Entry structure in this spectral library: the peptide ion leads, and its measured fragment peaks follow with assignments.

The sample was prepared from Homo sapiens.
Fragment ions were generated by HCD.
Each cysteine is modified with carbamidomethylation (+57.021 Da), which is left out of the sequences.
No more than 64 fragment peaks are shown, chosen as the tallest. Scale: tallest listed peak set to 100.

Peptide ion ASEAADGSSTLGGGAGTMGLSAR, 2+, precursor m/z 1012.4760
mz[141.067]=2.6 b2-H2O
mz[159.077]=5.6 b2
mz[175.120]=7.3 y1
mz[199.072]=2.9
mz[201.088]=3.4 int(EA)
mz[246.156]=6.2 y2
mz[270.109]=12.4 b3-H2O
mz[288.120]=14.9 b3
mz[313.117]=1.5
mz[323.136]=1.6
mz[333.189]=17.3 y3
mz[341.146]=9.3 b4-H2O
mz[356.148]=3.3
mz[359.157]=15.6 b4
mz[369.143]=3.8
mz[385.174]=3.1
mz[387.153]=3.7 int(EAAD)
mz[412.186]=6.5 b5-H2O
mz[430.197]=6.4 b5
mz[446.273]=4.1 y4
mz[456.176]=4.1
mz[474.184]=4.6
mz[503.295]=19.3 y5
mz[513.198]=3.7
mz[527.206]=5.9 b6-H2O
mz[545.220]=6.9 b6
mz[554.216]=1.5
mz[572.231]=1.5
mz[582.225]=1.5
mz[584.232]=1.5 b7-H2O
mz[600.226]=1.5
mz[602.247]=3.3 b7
mz[634.336]=10.7 y6
mz[653.265]=5.1
mz[667.303]=2.5
mz[671.269]=7.8 b8-H2O
mz[689.277]=6.4 b8
mz[735.384]=5.0 y7
mz[758.301]=1.5 b9-H2O
mz[792.406]=24.3 y8
mz[823.332]=1.5
mz[841.333]=6.9
mz[859.347]=3.7 b10-H2O
mz[863.441]=8.7 y9
mz[920.466]=16.7 y10
mz[954.415]=4.8
mz[972.433]=5.7 b11-H2O
mz[977.485]=30.8 y11
mz[983.016]=1.5
mz[990.456]=3.7
mz[1003.969]=3.2 prec-NH3^2+
mz[1016.509]=4.4
mz[1017.489]=2.5 y12-NH3
mz[1034.509]=100.0 y12
mz[1147.593]=33.2 y13
mz[1248.638]=22.9 y14
mz[1299.646]=2.9
mz[1317.668]=2.7 y15-H2O
mz[1335.675]=24.0 y15
mz[1422.700]=10.9 y16
mz[1423.722]=3.7
mz[1479.722]=22.6 y17
mz[1594.751]=15.2 y18
mz[1665.788]=7.9 y19
Assignment confidence: 99%

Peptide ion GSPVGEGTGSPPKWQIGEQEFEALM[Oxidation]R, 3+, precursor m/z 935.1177
mz[120.081]=23.1 immonium F
mz[129.102]=16.5
mz[159.092]=15.7 immonium W
mz[169.134]=76.7 int(PV-CO)
mz[175.119]=21.4 y1
mz[197.128]=29.9 int(PV)
mz[224.103]=46.9 b3-H2O
mz[226.155]=15.6 int(PK)
mz[242.114]=17.0 b3
mz[254.151]=20.5 int(PVG)
mz[313.187]=15.4
mz[323.208]=62.1 int(PPK)
mz[383.193]=21.0 int(PVGE)
mz[435.237]=11.5 y3
mz[453.173]=9.4
mz[506.274]=16.2 y4
mz[509.234]=13.8 b6-H2O
mz[511.674]=9.4
mz[519.040]=10.4
mz[527.244]=15.2 b6
mz[571.318]=9.4 y5-CH4SO
mz[597.299]=13.3
mz[623.289]=12.0
mz[635.317]=15.1 y5
mz[637.346]=14.9 int(PPKWQ)
mz[651.638]=9.4
mz[667.306]=9.3 b8-H2O
mz[685.315]=17.4 b8
mz[750.428]=26.6 int(PPKWQI)
mz[782.386]=17.0 y6
mz[811.354]=12.5 b10-H2O
mz[837.451]=16.1
mz[847.429]=24.2 y7-CH4SO
mz[887.436]=14.1
mz[914.123]=11.8
mz[938.524]=14.1
mz[939.459]=11.6 y15^2+
mz[955.990]=86.5 y16-CH4SO^2+
mz[975.484]=18.4 y8-CH4SO
mz[987.992]=100.0 y16^2+
mz[1028.013]=12.6
mz[1039.486]=18.1 y8
mz[1064.556]=11.0
mz[1104.526]=12.5 y9-CH4SO
mz[1107.048]=35.8 y20-CH4SO^2+
mz[1130.042]=12.8 y20-H2O^2+
mz[1139.048]=26.6 y20^2+
mz[1161.552]=63.1 y10-CH4SO
mz[1168.531]=13.9 y9
mz[1191.572]=14.5
mz[1193.595]=14.2
mz[1200.082]=40.9 y22-CH4SO^2+
mz[1225.551]=59.7 y10
mz[1232.086]=38.0 y22^2+
mz[1274.637]=54.6 y11-CH4SO
mz[1282.112]=13.8
mz[1338.643]=37.4 y11
mz[1385.643]=9.7
mz[1402.697]=18.3 y12-CH4SO
mz[1466.684]=28.8 y12
mz[1588.766]=29.9 y13-CH4SO
mz[1653.763]=9.4
mz[1813.920]=19.3 y15-CH4SO
mz[1877.911]=16.3 y15
Assignment confidence: 99%

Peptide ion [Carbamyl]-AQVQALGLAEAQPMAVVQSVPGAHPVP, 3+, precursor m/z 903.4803
mz[101.072]=18.2 immonium Q
mz[115.051]=8.7 b1
mz[120.081]=32.2
mz[129.103]=25.5
mz[136.076]=24.2
mz[143.118]=15.9 int(LG-CO)
mz[147.113]=17.1
mz[159.092]=8.5
mz[171.113]=12.5 int(LG)
mz[175.120]=15.9
mz[183.150]=13.9
mz[186.088]=19.7
mz[197.129]=10.0 y2-H2O
mz[200.103]=15.2 int(QA)
mz[201.123]=12.5
mz[216.098]=7.9 int(QS)
mz[222.478]=15.4
mz[228.134]=10.3 int(QV)
mz[243.109]=61.6 b2
mz[258.145]=11.3
mz[272.124]=9.3 int(AEA)
mz[297.155]=9.2 int(AQP)
mz[299.172]=9.9 int(VQA)
mz[300.137]=19.4 int(PMA)
mz[312.193]=8.1 y3
mz[314.183]=7.8 a3
mz[327.167]=8.6
mz[342.178]=52.2 b3
mz[363.177]=19.1 int(PGAH)
mz[398.204]=10.8
mz[399.208]=18.5 int(PMAV)
mz[417.217]=7.8
mz[449.251]=7.8 y4
mz[470.236]=28.2 b4
mz[498.273]=8.2 int(PMAVV)
mz[541.274]=100.0 b5
mz[559.300]=20.0 int(PGAHPV)
mz[654.357]=20.1 b6
mz[674.362]=85.5 y7
mz[711.379]=30.5 b7
mz[716.875]=9.7
mz[743.896]=8.7
mz[773.428]=11.6 y8
mz[824.452]=10.4
mz[853.461]=11.2
mz[860.461]=25.7 y9
mz[875.422]=9.5
mz[971.494]=12.9 y10-NH3
mz[972.512]=10.8
mz[988.522]=14.3 y10
mz[1022.489]=36.0
mz[1087.591]=19.8 y11
mz[1111.568]=7.9
mz[1121.560]=17.9
mz[1174.600]=8.2
mz[1186.660]=14.2 y12
mz[1222.610]=16.8
mz[1224.653]=8.1 y25-H2O^2+
mz[1225.654]=9.7
mz[1257.690]=7.9 y13
mz[1387.713]=8.1
mz[1388.719]=10.5
mz[1432.738]=12.1
mz[1485.788]=35.2 y15
Assignment confidence: 99%

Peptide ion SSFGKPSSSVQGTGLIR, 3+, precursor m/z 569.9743
mz[120.081]=12.9 immonium F
mz[129.066]=3.8
mz[129.103]=13.1
mz[147.077]=9.5 a2
mz[175.072]=19.2 b2
mz[175.120]=3.7 y1
mz[186.125]=4.0 int(GK)
mz[228.134]=3.4 int(VQ)
mz[229.118]=3.4
mz[288.204]=5.0 y2
mz[294.954]=2.6
mz[304.129]=9.1 b3-H2O
mz[315.168]=2.6 int(SVQ)
mz[339.169]=3.3
mz[363.717]=26.6 y7-H2O^2+
mz[364.213]=9.1 y7-NH3^2+
mz[372.723]=13.6 y7^2+
mz[375.527]=2.2
mz[379.165]=2.5 b4
mz[403.370]=3.4
mz[403.415]=2.9
mz[415.197]=7.9
mz[424.202]=14.0 b9-H2O^2+
mz[433.209]=4.1 b9^2+
mz[440.221]=2.9
mz[458.253]=2.4
mz[458.310]=21.4 y4
mz[459.740]=13.4
mz[468.742]=9.4
mz[473.737]=12.4 b10-H2O^2+
mz[491.258]=3.1
mz[507.254]=4.0 b5
mz[524.212]=3.8
mz[546.771]=3.0 b11^2+
mz[547.274]=3.9 b11^2+ isotope
mz[559.359]=14.4 y5
mz[563.974]=8.8 prec-H2O^3+
mz[575.290]=2.7
mz[576.299]=3.4
mz[598.366]=8.8 y6-H2O
mz[616.380]=100.0 y6
mz[685.877]=4.6
mz[689.314]=10.4
mz[691.338]=4.3 b7
mz[693.893]=11.7 y14^2+
mz[726.426]=15.9 y7-H2O
mz[727.416]=24.0 y7-NH3
mz[742.414]=13.1
mz[744.439]=79.3 y7
mz[745.798]=3.1
mz[758.916]=4.5 y15-NH3^2+
mz[759.423]=8.0 y15-NH3^2+ isotope
mz[767.426]=18.3 y15^2+
mz[767.927]=23.6 y15^2+ isotope
mz[771.396]=3.5
mz[790.406]=3.3
mz[847.391]=28.4 b9-H2O
mz[865.405]=43.8 b9
mz[946.470]=4.9 b10-H2O
mz[964.478]=21.8 b10
mz[1201.655]=4.3 y12
mz[1373.721]=2.8
mz[1534.485]=2.7
mz[1650.374]=2.8
Assignment confidence: 99%